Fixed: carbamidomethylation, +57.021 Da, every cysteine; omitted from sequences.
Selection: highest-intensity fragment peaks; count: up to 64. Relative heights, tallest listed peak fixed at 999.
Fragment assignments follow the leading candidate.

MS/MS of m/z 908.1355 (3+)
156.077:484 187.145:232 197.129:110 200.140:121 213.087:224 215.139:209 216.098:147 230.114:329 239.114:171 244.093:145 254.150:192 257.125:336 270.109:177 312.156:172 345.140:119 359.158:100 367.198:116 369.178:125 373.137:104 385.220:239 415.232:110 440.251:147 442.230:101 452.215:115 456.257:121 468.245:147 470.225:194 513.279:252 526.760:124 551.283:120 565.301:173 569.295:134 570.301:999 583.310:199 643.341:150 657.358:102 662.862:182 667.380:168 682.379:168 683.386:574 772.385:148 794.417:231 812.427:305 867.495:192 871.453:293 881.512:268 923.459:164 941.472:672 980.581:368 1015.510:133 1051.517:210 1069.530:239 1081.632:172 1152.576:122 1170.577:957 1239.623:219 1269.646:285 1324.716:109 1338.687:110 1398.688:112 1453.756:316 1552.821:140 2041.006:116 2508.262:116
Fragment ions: y1 (156.08), a2 (187.15), b2-H2O (197.13), int KA (200.14), int PD (213.09), b2 (215.14), int TN (216.10), int TQ (230.11), y2-H2O (239.11), int NE (244.09), b3-H2O (254.15), y2 (257.13), int GPD (270.11), int PDV (312.16), int TNE (345.14), int TQE (359.16), int GPDV (369.18), int NEE (373.14), y3 (385.22), y4 (456.26), y5 (513.28), y10-NH3++ (526.76), b6-H2O (565.30), y6 (570.30), b6 (583.31), b13++ (662.86), b7 (682.38), y7 (683.39), y8-H2O (794.42), y8 (812.43), b9 (881.51), y9-H2O (923.46), y9 (941.47), b10 (980.58), y10-H2O (1051.52), y10 (1069.53), b11 (1081.63), y11-H2O (1152.58), y11 (1170.58), y12 (1269.65), b13 (1324.72), y13 (1398.69), b14 (1453.76), b15 (1552.82), y24 (2508.26)
Proposed peptide: ITGPDVVKAVTNEEVTQEELGGAKTH 0.99
Elemental formula: C116H192N32O43
Theoretical neutral mass: 2721.3821 Da
Matched intensity: 80%
Peptide ends: one end was not made by the enzyme

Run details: organism=Caenorhabditis elegans. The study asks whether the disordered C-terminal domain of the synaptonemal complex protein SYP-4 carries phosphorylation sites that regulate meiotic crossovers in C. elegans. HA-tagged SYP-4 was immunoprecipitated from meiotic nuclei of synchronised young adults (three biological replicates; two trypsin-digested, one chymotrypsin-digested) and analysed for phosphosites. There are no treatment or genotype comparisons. Sample conditions: strain: syp-4::ha(ie29); gfp::cosa-1(meIs8); genotype: HA-tagged SYP-4, GFP-tagged COSA-1; material: meiotic nuclei from germline; time: young adult (48 hours after L1); medium: peptone-enriched nematode growth medium with E. coli OP50; treatment: bait: anti-HA antibody (SYP-4::HA); extract: anti-HA immunoprecipitation, in-gel digestion. Peptides were generated by digestion with chymotrypsin.